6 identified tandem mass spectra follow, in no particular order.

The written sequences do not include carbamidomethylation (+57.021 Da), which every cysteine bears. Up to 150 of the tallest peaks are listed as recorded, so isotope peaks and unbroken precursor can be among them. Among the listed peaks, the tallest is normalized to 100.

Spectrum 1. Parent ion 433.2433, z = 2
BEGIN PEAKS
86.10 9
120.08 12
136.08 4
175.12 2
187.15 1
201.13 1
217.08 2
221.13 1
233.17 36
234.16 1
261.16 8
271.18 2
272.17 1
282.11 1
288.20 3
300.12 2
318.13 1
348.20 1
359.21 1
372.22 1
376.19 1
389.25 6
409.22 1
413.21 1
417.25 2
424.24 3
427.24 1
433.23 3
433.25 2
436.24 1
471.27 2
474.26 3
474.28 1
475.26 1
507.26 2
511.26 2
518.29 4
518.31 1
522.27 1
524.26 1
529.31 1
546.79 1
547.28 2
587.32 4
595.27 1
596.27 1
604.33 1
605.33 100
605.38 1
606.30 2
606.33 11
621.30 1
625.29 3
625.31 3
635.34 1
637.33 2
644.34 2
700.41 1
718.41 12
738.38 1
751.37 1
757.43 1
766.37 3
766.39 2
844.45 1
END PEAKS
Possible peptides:
  FISETLR 0.99
Modified residues: none | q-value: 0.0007 | Residues the ladder does not order: none
Labelled peaks: L/I immonium (86.10), F immonium (120.08), y(1) (175.12), internal SE (217.08), a(2) (233.17), b(2) (261.16), y(2)-NH3 (271.18), y(2) (288.20), internal SET (318.13), b(3) (348.20), y(3)-NH3 (372.22), y(3) (389.25), p-H2O²⁺ (424.24), y(4) (518.29), y(5)-H2O (587.32), y(5) (605.33), y(5) M+1 (606.33), y(6)-H2O (700.41), y(6) (718.41)

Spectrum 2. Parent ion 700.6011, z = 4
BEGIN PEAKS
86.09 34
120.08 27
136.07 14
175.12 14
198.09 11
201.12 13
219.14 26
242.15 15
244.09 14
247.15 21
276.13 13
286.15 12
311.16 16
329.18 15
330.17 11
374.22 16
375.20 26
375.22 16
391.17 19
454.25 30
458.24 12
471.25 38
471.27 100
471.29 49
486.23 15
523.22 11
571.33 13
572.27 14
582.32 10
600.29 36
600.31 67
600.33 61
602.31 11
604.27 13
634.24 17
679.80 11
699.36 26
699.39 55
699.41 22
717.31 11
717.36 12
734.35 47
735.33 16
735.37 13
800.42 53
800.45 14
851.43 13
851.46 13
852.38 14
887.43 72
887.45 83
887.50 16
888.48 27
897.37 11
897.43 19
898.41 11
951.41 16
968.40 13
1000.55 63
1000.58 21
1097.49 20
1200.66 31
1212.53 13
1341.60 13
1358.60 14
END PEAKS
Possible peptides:
  VFQSSANYAENFIQSIISTVEPAQR 0.99
Modified residues: none | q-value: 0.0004 | Residues the ladder does not order: V1-F2, S4-N7, Y8-E10, N11-F12, I13-Q14, S15-I16, T19-V20, A23-Q24
Labelled peaks: L/I immonium (86.09), F immonium (120.08), Y immonium (136.07), y(1) (175.12), internal EN (244.09), b(2) (247.15), y(2)-NH3 (286.15), internal IQS (329.18), y(3) (374.22), b(3) (375.20), internal ENF (391.17), y(4)-NH3 (454.25), y(4) (471.27), y(5) (600.31), b(7)-NH3 (717.31), b(7) (734.35), y(7) (800.42), y(8) (887.45), b(9)-NH3 (951.41), y(9) (1000.55), b(10) (1097.49), y(11) (1200.66), b(12)-NH3 (1341.60), b(12) (1358.60)

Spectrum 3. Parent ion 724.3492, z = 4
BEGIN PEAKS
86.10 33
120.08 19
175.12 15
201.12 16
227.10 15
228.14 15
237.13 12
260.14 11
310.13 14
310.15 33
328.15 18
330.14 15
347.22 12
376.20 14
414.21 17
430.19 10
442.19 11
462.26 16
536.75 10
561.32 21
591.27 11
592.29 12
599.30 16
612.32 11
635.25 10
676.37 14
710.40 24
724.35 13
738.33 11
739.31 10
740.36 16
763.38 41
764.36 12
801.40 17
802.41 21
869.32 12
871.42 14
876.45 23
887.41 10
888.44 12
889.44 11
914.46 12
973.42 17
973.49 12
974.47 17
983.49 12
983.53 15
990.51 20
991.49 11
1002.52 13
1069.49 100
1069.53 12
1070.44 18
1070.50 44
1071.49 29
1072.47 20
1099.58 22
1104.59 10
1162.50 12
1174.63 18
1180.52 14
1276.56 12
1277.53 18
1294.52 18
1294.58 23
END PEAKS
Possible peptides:
  ENQGSHESPTLNPETVAINLSDVDLSK 0.90
Modified residues: none | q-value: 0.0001 | Residues the ladder does not order: E1-L11, P13-V16, A17-I18, S21-D22, L25-K27
Labelled peaks: L/I immonium (86.10), internal PET (328.15), y(3) (347.22), internal NLSD (430.19), y(4) (462.26), y(5) (561.32), b(6)-H2O (635.25), y(7) (763.38), y(8) (876.45), b(17)-H2O²⁺ (887.41), y(9)-NH3 (973.49), y(9) (990.51), b(11)-H2O (1162.50), y(11) (1174.63), b(11) (1180.52), b(12)-H2O (1276.56), b(12)-NH3 (1277.53), b(12) (1294.58)

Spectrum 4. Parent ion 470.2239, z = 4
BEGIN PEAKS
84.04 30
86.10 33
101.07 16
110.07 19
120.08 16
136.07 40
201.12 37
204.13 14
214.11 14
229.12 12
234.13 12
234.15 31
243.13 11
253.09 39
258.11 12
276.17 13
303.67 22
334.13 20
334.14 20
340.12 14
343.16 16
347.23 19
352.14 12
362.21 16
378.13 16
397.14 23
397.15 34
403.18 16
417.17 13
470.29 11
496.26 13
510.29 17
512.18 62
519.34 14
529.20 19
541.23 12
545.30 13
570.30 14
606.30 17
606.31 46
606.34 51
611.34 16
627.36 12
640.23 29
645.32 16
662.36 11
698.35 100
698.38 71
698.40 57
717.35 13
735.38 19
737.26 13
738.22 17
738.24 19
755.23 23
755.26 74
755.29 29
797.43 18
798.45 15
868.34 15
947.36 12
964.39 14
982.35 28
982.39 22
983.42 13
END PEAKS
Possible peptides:
  HDSGDQDINVVSTYISK 0.99
Modified residues: none | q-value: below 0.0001 | Residues the ladder does not order: H1-D2, S16-K17
Labelled peaks: Q-NH3 immonium (84.04), L/I immonium (86.10), Q immonium (101.07), H immonium (110.07), Y immonium (136.07), internal IS (201.12), y(2) (234.15), b(2) (253.09), b(3) (340.12), internal DIN (343.16), y(3) (347.23), b(7)²⁺ (378.13), b(4) (397.15), y(4) (510.29), b(5) (512.18), b(10)²⁺ (541.23), y(5) (611.34), b(6) (640.23), y(6) (698.38), b(7)-H2O (737.26), b(7)-NH3 (738.24), b(7) (755.26), y(7) (797.43), b(8) (868.34), b(9)-H2O (964.39), b(9) (982.39)

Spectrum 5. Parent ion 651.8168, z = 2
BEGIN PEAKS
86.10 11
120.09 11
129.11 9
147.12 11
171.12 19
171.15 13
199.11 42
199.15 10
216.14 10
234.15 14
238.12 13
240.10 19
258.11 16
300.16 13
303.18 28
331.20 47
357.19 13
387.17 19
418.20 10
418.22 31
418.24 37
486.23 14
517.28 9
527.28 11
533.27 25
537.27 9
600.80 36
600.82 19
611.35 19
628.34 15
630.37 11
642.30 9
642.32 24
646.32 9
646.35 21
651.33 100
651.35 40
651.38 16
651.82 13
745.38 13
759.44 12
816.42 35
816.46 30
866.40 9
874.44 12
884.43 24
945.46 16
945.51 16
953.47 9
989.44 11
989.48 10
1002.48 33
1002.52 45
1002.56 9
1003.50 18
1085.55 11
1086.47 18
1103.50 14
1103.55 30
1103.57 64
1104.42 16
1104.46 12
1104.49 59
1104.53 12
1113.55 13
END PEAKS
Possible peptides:
  VVDDEDLVDQR 0.99
Modified residues: none | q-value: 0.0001 | Residues the ladder does not order: Q10-R11
Labelled peaks: a(2) (171.15), b(2) (199.15), y(2) (303.18), y(3) (418.20), y(8)-H2O²⁺ (486.23), y(4) (517.28), y(5) (630.37), p²⁺ (651.82), y(6) (745.38), y(7) (874.44), y(8) (989.44), y(9)-H2O (1086.47), y(9) (1104.49)

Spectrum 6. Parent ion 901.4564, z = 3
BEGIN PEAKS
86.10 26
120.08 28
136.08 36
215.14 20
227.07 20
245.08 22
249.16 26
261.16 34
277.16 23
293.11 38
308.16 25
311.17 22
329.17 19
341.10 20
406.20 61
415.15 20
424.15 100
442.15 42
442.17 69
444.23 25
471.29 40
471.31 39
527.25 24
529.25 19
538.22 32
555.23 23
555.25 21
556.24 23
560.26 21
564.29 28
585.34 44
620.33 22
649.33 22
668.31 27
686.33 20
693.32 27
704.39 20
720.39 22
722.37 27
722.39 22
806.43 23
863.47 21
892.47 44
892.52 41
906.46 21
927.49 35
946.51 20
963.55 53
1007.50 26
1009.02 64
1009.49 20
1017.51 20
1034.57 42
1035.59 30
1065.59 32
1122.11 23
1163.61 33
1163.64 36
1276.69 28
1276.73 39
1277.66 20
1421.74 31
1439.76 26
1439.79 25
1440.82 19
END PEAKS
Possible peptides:
  EDNTLLYEITAYLEAAGIHNPLNK 0.99
Modified residues: none | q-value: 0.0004 | Residues the ladder does not order: E1-D2, N3-T4, E8-I9, T10-A11, G17-I18, P21-K24
Labelled peaks: L/I immonium (86.10), Y immonium (136.08), b(2)-H2O (227.07), b(2) (245.08), b(3)-H2O (341.10), internal LYE (406.20), y(4) (471.29), b(5)-H2O (555.25), y(5) (585.34), b(6)-H2O (668.31), b(6) (686.33), y(13)²⁺ (720.39), y(6) (722.39), y(15)²⁺ (806.43), y(8) (892.52), y(17)²⁺ (927.49), y(9)-NH3 (946.51), y(9) (963.55), y(18)²⁺ (1009.02), y(10) (1034.57), y(20)²⁺ (1122.11), y(11) (1163.61), y(21)-H2O²⁺ (1163.64), y(12) (1276.69), y(13)-H2O (1421.74), y(13) (1439.76)

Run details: The sample originates from Homo sapiens. The proteins underwent trypsin digestion. Spectra were acquired on TripleTOF 5600.